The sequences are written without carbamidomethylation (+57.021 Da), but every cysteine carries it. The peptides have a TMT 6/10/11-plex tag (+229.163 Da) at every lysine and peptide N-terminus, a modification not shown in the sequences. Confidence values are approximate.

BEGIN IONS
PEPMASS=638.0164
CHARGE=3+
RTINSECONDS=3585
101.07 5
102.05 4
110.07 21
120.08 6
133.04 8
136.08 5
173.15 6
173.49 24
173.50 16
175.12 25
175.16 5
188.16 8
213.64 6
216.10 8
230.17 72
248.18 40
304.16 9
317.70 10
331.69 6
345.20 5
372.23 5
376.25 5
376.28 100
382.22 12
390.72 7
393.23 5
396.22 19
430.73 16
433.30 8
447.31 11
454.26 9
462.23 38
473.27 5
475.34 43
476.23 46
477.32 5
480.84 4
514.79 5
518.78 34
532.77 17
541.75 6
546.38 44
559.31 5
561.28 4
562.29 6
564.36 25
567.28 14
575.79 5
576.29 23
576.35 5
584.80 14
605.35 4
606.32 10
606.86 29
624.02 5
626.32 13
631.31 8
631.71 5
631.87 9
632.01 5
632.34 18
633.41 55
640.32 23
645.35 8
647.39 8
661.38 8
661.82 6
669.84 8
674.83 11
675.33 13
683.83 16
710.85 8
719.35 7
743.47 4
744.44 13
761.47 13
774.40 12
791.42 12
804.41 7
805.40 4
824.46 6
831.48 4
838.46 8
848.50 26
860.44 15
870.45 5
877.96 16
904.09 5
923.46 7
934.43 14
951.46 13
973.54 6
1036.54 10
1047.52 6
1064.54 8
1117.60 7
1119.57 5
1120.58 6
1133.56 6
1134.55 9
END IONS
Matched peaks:
ion	m/z
y1+	376.28
y2+	475.34
y3+	546.38
y4+	633.41
y5+	761.47
y6+	848.50
b3++	331.69
b4+	791.42
b4++	396.22
b5+	951.46
b5++	476.23
b6+	1064.54
b6++	532.77
b7++	576.29
b8++	640.32
b9++	683.83
b10++	719.35
y5-NH3+	744.44
y5-H2O++	372.23
y6-NH3+	831.48
b3-NH3+	645.35
b4-NH3+	774.40
b5-NH3+	934.43
b6-NH3+	1047.52
b7-H2O+	1133.56
b7-NH3+	1134.55
b7-H2O++	567.28
b8-H2O++	631.31
b9-H2O++	674.83
b10-NH3++	710.85
a5+	923.46
a6+	1036.54
prec-NH3+++	632.34
int SQ	216.10
imm. Q	101.07
imm. E	102.05
imm. F	120.08
imm. C(cam)	133.04
tag ion	230.17
b9-H2O++ M+1	675.33
Candidates:
- RFEECISQSAVK [99%]
Molecular formula: C77[13C]8H140N20[15N]2O25S
Mass error: -0.8 ppm
Explained intensity: 55%
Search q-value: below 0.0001
Precursor neutral mass: 1911.027 Da

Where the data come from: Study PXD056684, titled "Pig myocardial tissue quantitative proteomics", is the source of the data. The sample was prepared from Sus scrofa domesticus. The sample: strain: Large White; material: myocardial tissue. Proteolytic enzyme: trypsin. The spectra come from Orbitrap Fusion, and fragmentation was by HCD.